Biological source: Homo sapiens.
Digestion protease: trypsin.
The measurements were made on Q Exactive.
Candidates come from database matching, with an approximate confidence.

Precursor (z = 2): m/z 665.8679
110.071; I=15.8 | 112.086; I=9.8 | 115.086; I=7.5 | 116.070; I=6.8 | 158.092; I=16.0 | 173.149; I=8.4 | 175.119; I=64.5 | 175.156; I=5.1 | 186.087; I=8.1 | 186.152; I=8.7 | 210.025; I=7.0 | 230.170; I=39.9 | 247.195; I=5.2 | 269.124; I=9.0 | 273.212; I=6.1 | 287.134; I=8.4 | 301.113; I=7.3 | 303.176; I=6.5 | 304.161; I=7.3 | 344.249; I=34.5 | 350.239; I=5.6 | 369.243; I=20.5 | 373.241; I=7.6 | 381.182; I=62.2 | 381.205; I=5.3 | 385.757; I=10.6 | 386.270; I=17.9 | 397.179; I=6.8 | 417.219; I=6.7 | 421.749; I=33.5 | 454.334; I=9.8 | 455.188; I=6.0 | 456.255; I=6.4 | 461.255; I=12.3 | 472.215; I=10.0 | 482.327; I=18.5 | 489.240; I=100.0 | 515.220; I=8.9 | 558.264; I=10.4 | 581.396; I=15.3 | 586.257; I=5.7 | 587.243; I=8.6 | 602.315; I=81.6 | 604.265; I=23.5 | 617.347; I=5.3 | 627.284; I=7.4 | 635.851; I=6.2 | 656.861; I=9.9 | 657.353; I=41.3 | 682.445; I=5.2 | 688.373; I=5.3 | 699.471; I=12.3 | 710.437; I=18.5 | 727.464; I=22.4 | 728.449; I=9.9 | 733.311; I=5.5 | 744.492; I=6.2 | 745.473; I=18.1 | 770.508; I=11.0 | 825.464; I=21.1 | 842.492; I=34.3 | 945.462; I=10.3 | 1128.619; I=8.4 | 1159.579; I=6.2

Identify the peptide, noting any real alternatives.
  [TMT6plex]-RIVEN[Deamidated]GQER, 99%

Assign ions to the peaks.
| m/z | ion |
|---|---|
| 175.12 | y1 |
| 304.16 | y2 |
| 489.24 | y4 |
| 604.27 | y5 |
| 733.31 | y6 |
| 945.46 | y8 |
| 386.27 | b1 |
| 727.46 | b4 |
| 842.49 | b5 |
| 421.75 | b5^2 |
| 158.09 | y1-NH3 |
| 287.13 | y2-NH3 |
| 472.22 | y4-NH3 |
| 586.26 | y5-H2O |
| 587.24 | y5-NH3 |
| 482.33 | b2-NH3 |
| 581.40 | b3-NH3 |
| 710.44 | b4-NH3 |
| 825.46 | b5-NH3 |
| 699.47 | a4 |
| 656.86 | p-H2O^2 |
| 657.35 | p-NH3^2 |
| 186.09 | internal GQ |
| 301.11 | internal N[Deamidated]GQ |
| 112.09 | imm(R-NH3) |
| 230.17 | intact tag |